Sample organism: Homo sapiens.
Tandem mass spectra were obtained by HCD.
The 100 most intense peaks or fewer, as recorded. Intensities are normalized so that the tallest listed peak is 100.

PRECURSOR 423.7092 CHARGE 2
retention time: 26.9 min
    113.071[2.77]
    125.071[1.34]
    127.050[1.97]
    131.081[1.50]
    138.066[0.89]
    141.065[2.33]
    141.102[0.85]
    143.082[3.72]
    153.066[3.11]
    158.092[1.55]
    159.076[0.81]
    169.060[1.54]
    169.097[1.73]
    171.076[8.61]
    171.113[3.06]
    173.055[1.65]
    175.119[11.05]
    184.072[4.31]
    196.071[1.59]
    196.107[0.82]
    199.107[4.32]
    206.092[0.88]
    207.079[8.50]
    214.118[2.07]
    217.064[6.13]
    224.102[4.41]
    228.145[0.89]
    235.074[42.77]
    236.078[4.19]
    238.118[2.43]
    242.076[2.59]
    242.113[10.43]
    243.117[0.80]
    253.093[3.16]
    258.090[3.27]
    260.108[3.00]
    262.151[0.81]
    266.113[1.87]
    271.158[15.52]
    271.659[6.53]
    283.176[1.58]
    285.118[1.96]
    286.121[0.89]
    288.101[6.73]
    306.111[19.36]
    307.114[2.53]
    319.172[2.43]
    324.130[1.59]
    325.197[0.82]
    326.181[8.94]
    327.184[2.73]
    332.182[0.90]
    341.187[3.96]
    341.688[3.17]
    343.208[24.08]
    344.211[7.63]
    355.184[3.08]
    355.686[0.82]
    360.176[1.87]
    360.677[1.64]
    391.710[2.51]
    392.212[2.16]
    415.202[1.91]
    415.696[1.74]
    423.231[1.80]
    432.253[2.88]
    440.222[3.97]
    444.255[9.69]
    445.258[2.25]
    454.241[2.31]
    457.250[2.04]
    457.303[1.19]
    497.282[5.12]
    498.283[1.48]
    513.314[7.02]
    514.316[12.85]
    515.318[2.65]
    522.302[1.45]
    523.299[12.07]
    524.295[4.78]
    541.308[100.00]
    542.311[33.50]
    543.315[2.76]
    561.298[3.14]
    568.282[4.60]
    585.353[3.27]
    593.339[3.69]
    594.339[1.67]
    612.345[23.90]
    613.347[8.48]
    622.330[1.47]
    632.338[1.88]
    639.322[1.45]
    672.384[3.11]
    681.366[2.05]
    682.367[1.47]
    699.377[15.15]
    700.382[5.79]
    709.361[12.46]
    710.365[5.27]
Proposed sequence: M(ox)SAPTPAR (high, 99%)
Modifications: oxidation on M1; Molecular formula: C34H59N11O12S; Precursor error: -3.2 ppm; Intensity explained: 73%; Protein's organism: Homo sapiens; Residues the ladder does not order: P6-A7
Ions assigned: 131.081: SA-CO internal, 141.065: SA-H2O internal, 141.102: AP-CO internal, 158.092: y1-NH3, 159.076: SA internal, 169.097: AP internal, 171.076: b2-CH4SO, 171.113: PT-CO internal, 175.119: y1, 199.107: PT internal, 207.079: a2, 214.118: y4-NH3^2+, 217.064: b2-H2O, 228.145: y2-H2O, 235.074: b2, 236.078: b2 iso1, 242.113: b3-CH4SO, 243.117: b3-CH4SO iso1, 262.151: y5-H2O^2+, 271.158: y5^2+, 271.659: y5^2+ iso1, 288.101: b3-H2O, 306.111: b3, 307.114: b3 iso1, 325.197: y3-H2O, 326.181: y3-NH3, 327.184: y3-NH3 iso1, 341.187: y7-H2O^2+, 341.688: y7-H2O^2+ iso1, 343.208: y3, 344.211: y3 iso1, 391.710: parent-CH4SO^2+, 392.212: parent-CH4SO^2+ iso1, 444.255: y4, 445.258: y4 iso1, 523.299: y5-H2O, 541.308: y5, 542.311: y5 iso1, 543.315: y5 iso2, 612.345: y6, 613.347: y6 iso1, 681.366: y7-H2O, 682.367: y7-H2O iso1, 699.377: y7, 700.382: y7 iso1